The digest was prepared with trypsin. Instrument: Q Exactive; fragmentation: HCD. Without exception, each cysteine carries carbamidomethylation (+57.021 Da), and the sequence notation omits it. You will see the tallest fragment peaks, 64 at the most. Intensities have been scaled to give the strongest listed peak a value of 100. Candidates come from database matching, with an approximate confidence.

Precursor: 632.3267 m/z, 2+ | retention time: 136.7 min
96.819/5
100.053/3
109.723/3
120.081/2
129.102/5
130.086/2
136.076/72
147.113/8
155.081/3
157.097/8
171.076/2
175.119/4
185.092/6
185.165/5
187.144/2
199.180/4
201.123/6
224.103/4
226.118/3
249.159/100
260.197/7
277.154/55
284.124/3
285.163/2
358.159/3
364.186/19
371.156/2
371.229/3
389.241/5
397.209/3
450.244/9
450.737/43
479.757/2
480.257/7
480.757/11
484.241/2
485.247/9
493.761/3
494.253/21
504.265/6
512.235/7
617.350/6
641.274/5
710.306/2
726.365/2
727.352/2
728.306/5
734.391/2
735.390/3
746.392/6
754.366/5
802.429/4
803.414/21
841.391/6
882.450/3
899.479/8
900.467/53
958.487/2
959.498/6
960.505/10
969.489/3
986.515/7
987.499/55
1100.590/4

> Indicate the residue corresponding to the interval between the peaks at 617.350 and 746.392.
The residue matching the gap of 129.042 is glutamate (E), residue mass 129.043.

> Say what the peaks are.
147.113 y1 +K
260.197 y2 +I
389.241 y3 +Q(deam)
504.265 y4 +D
617.350 y5 +L
746.392 y6 +E
803.414 y7 +G
900.467 y8 +P
450.737 y8++
987.499 y9 +S
494.253 y9++
1100.590 y10 +L
277.154 b2 +YL
364.186 b3 +S
129.102 y1-H2O
130.086 y1-NH3
371.229 y3-H2O
882.450 y8-H2O
969.489 y9-H2O
485.247 y9-H2O++
249.159 a2
155.081 int(PG)
157.097 int(SP-CO)
185.092 int(SP)
201.123 int(LS)
284.124 int(PGE)
358.159 int(ELD)
371.156 int(SPGE)
397.209 int(PGEL)
512.235 int(PGELD)
641.274 int(PGELDQ(deam))
136.076 imm(Y)

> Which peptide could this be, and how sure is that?
YLSPGELDQ(deam)IK
Conf.: 99%
Runners-up: none found

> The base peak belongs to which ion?
m/z 249.159 corresponds to a2, i.e. the first 2 residues (YL), charge 1+, minus CO.

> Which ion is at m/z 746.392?
mz=746.392; ion=y6; description=the last 6 residues (ELDQIK), charge 1+

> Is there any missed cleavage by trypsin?
No.